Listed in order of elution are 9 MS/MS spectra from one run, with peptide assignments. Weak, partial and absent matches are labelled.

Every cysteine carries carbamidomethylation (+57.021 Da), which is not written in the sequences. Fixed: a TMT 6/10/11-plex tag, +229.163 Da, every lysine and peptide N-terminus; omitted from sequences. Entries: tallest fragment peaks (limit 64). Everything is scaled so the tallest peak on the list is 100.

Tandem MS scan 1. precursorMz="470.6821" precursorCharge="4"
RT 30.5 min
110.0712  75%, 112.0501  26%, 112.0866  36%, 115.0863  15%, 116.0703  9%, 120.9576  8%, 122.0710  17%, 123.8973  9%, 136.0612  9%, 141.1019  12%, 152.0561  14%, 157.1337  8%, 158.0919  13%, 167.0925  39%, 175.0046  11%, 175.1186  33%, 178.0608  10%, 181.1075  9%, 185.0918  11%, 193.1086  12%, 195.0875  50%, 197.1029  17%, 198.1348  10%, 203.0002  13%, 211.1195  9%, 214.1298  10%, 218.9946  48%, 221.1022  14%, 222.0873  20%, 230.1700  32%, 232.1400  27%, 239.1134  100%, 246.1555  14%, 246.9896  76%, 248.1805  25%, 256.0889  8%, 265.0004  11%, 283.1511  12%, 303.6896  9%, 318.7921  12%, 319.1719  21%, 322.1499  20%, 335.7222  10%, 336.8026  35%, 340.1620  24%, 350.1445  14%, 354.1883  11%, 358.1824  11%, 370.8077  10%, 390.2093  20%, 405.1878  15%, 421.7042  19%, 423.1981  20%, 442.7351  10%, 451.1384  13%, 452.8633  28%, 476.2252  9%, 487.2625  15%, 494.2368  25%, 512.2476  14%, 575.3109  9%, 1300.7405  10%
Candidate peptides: no peptide assigned

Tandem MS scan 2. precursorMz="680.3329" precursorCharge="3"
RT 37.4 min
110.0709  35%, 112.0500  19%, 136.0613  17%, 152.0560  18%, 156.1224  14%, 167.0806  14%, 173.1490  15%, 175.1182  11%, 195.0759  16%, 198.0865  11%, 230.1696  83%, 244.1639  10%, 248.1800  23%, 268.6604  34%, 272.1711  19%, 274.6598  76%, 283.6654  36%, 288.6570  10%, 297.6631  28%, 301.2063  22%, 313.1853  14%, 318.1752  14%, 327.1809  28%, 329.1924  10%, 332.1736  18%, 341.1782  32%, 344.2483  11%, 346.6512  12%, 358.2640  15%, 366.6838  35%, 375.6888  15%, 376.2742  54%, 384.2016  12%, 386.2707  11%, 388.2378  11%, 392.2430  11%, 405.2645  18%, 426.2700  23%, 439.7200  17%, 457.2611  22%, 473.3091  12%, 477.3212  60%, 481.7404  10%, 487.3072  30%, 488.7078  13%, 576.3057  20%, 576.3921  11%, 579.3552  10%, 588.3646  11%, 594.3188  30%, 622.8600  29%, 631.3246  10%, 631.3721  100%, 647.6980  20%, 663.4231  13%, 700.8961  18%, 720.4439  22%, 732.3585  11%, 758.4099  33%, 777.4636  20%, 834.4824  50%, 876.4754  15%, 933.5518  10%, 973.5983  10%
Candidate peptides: unassigned

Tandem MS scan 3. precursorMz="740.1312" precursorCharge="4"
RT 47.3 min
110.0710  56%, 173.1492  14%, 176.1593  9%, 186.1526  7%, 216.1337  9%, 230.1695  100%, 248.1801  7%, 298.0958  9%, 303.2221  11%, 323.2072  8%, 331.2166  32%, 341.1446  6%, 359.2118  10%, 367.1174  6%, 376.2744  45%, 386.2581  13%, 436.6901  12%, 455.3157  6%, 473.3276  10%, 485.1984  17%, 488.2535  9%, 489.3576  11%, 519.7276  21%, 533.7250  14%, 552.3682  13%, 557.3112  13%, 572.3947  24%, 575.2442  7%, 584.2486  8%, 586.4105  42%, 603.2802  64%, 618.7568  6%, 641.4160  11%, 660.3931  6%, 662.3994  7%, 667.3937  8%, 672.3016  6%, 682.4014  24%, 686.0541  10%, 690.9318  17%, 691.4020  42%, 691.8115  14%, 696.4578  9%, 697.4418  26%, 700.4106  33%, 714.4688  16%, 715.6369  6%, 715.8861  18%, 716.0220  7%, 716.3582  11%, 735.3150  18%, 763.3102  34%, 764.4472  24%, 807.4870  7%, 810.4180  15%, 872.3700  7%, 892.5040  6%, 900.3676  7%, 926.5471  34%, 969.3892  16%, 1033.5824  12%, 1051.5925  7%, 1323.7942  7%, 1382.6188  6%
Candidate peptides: no reliable match

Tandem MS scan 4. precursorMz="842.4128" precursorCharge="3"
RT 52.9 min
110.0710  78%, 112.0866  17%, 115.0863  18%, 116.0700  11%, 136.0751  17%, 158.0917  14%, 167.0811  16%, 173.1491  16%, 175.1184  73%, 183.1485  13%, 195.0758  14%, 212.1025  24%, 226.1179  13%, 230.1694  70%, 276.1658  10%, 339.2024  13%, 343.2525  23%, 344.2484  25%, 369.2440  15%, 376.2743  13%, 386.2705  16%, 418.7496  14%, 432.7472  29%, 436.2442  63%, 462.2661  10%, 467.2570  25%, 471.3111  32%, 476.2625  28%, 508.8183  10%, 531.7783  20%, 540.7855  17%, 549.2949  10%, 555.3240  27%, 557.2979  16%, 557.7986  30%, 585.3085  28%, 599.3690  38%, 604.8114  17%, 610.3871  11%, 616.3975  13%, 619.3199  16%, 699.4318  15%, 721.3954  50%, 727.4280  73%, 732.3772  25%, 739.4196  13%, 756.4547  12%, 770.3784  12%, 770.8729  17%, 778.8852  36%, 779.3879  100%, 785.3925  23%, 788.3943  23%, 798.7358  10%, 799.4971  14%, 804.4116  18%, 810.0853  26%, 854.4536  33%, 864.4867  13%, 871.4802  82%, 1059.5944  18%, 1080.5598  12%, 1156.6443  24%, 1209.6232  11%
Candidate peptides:
1. RLQEDPNYS[Phospho]PQRFPNAQR, probability 0.90
Chemical formula: C103[13C]4H167N33[15N]O35P
Protein match: Large proline-rich protein BAG6 (BAG6, P46379)
Protein positions: 1109-1126
Species: Homo sapiens
Labelled peaks:
y1: 175.1184
y5: 585.3085
y6: 732.3772
y9^2: 557.2979
b1: 386.2705
b4: 756.4547
b5: 871.4802
b5^2: 436.2442
y1-NH3: 158.0917
y13-H3PO4^2: 778.8852
b3-NH3: 610.3871
b5-NH3: 854.4536
b6-NH3^2: 476.2625
imm(R-NH3): 112.0866
imm(Y): 136.0751
whole tag: 230.1694

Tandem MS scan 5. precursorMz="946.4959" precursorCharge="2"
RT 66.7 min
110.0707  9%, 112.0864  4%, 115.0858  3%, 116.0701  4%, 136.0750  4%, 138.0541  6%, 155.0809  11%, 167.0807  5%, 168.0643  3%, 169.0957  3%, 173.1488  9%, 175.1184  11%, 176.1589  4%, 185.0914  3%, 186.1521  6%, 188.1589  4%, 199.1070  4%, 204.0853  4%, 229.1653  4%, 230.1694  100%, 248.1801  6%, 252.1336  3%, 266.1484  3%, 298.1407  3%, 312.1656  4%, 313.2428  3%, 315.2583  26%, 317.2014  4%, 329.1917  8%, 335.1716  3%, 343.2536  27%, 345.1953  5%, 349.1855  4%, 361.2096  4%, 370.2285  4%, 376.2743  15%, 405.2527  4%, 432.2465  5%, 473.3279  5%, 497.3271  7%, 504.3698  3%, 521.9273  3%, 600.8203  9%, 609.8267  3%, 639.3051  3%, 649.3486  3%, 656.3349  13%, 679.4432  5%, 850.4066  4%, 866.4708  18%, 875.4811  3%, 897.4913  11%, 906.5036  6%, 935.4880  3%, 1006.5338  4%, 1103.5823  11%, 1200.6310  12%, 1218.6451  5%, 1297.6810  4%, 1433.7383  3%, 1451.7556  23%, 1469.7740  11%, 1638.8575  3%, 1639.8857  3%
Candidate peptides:
1. LPGPPPAS[Phospho]PIPTEGPR, probability 0.99
Chemical formula: C80[13C]4H136N20[15N]O26P
Protein match: Pecanex-like protein 3 (PCNX3, Q9H6A9)
Protein positions: 1902-1917
Species: Homo sapiens
Labelled peaks:
y1: 175.1184
y3: 329.1917
y6: 656.3349
y8: 866.4708
b1: 343.2536
b3: 497.3271
y3-NH3: 312.1656
y6-NH3: 639.3051
y9-H3PO4: 935.4880
y10-H3PO4: 1006.5338
y11-H3PO4: 1103.5823
y12-H3PO4: 1200.6310
y12-H3PO4^2: 600.8203
y13-H3PO4: 1297.6810
y13-H3PO4^2: 649.3486
y15-H3PO4: 1451.7556
b10-H2O: 1218.6451
a1: 315.2583
internal-PGP: 252.1336
internal-PPA: 266.1484
internal-PGPP: 349.1855
imm(R-NH3): 112.0864
whole tag: 230.1694

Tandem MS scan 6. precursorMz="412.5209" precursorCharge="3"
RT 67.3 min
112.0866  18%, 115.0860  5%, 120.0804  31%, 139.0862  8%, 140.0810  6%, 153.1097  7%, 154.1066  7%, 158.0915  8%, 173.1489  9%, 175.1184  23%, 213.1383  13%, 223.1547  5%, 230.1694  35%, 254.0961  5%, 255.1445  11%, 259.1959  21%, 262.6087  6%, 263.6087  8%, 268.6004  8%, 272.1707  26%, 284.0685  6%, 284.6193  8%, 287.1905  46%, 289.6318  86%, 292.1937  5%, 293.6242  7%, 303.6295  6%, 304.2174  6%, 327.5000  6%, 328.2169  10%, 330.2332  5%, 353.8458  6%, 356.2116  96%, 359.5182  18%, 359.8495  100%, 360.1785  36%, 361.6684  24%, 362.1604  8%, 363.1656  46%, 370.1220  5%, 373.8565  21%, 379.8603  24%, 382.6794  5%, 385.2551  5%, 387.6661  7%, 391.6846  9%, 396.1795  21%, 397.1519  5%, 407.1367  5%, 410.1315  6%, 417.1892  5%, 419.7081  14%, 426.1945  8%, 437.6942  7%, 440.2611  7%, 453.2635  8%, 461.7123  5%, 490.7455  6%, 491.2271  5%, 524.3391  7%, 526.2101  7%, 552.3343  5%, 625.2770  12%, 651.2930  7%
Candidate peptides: unknown

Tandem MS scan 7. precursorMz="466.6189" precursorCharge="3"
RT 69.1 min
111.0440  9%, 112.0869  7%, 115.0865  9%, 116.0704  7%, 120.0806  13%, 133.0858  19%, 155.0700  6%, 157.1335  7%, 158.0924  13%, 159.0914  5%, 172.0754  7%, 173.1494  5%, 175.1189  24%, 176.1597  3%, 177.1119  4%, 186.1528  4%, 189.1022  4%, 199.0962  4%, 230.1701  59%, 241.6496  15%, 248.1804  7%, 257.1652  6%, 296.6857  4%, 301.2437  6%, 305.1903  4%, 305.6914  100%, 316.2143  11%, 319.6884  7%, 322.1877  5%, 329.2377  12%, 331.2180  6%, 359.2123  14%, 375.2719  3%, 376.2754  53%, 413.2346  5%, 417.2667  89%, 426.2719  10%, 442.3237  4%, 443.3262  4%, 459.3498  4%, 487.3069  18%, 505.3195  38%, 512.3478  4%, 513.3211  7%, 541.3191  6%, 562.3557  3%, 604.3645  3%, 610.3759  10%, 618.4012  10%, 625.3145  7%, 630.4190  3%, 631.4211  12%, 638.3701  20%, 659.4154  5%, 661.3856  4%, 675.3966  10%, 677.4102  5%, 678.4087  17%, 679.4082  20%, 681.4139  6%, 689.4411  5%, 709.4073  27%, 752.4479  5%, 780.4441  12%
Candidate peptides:
1. VPDPSPVTK, probability 0.40
Labelled peaks:
y1: 376.2754
b1: 329.2377
b3: 541.3191
b4: 638.3701
a1: 301.2437
a3: 513.3211
a4: 610.3759
whole tag: 230.1701

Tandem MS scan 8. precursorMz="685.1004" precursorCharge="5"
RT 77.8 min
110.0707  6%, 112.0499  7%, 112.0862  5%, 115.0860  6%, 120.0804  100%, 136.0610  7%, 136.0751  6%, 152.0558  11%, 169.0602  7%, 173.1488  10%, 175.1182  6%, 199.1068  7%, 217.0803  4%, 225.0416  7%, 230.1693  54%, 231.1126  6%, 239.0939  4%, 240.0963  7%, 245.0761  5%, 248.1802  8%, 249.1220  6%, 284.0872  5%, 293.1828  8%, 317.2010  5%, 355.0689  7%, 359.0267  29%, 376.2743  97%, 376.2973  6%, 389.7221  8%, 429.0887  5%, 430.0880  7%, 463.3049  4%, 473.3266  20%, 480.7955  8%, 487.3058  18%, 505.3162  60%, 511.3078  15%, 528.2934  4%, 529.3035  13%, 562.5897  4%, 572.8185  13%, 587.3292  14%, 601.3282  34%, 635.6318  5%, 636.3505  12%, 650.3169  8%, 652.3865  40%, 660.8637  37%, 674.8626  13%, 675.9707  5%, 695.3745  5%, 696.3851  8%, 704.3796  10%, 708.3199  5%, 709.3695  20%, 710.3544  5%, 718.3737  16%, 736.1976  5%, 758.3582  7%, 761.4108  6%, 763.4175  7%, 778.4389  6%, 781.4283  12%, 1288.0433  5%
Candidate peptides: none found

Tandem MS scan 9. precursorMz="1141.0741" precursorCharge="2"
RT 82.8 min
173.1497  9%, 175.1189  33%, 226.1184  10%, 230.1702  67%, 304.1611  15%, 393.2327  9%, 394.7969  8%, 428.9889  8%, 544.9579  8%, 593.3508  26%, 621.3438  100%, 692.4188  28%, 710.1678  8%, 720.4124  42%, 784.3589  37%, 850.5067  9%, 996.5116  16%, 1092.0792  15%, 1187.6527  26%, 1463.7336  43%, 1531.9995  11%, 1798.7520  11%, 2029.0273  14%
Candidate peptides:
1. NCSRAATVM[Oxidation]INCLLQER, probability 0.60
Labelled peaks:
y1: 175.1189
y2: 304.1611
b11: 1463.7336
whole tag: 230.1702

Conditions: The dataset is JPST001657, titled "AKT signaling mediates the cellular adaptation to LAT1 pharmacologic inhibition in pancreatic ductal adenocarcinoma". The sample was sourced from Homo sapiens. The study asks how pancreatic cancer cells adapt to pharmacologic inhibition of the amino acid transporter LAT1. MIA PaCa-2 cells were treated with the LAT1 inhibitor JPH203, and a second experiment combined it with the AKT inhibitor MK-2206. Each experiment is one TMT-multiplexed set: the phosphoproteomics set was enriched by IMAC and run as several fractions, and the combination set was run as two runs. Proteolysis: trypsin. Measurements were performed with Q Exactive as the instrument.